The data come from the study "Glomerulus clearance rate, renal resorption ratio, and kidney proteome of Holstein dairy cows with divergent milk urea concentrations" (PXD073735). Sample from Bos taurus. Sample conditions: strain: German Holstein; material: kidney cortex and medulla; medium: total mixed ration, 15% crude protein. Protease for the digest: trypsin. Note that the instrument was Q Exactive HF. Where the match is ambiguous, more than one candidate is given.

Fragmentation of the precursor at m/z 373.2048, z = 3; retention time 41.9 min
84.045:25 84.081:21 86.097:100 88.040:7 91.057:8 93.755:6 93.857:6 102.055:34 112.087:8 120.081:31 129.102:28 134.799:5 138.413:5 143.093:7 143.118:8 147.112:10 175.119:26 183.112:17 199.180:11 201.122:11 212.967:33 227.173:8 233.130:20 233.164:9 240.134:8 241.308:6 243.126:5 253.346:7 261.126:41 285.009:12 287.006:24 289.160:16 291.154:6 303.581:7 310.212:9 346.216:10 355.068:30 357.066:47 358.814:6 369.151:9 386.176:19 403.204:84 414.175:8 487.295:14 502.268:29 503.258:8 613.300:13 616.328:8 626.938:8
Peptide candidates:
#1 M[Oxidation]ILLEVNNR - 99%
Modified residues: oxidation on M1 | Chemical formula: C47H84N14O15S | Calculated monoisotopic mass: 1116.5961 Da | Precursor error: -3.2 ppm | Explained intensity: 55% | Bonds covered: 6 of 8 | From protein: Actin-related protein 2/3 complex subunit 2 (ARPC2, Q3MHR7) | Protein positions: 1-9 | Taxon: Bos taurus | Observed mass: 1116.593 Da | Stretches of unproven order: M1-I2
Peak assignments:
175.119	y1
289.160	y2
403.204	y3
502.268	y4
261.126	b2
487.295	b4
616.328	b5
386.176	y3-NH3
243.126	y4-NH3++
613.300	y5-H2O
310.212	b3-CH4SO
233.130	a2
346.216	a3
199.180	internal IL-CO
227.173	internal IL
84.045	imm E-H2O
86.097	imm L/I
102.055	imm E
112.087	imm R-NH3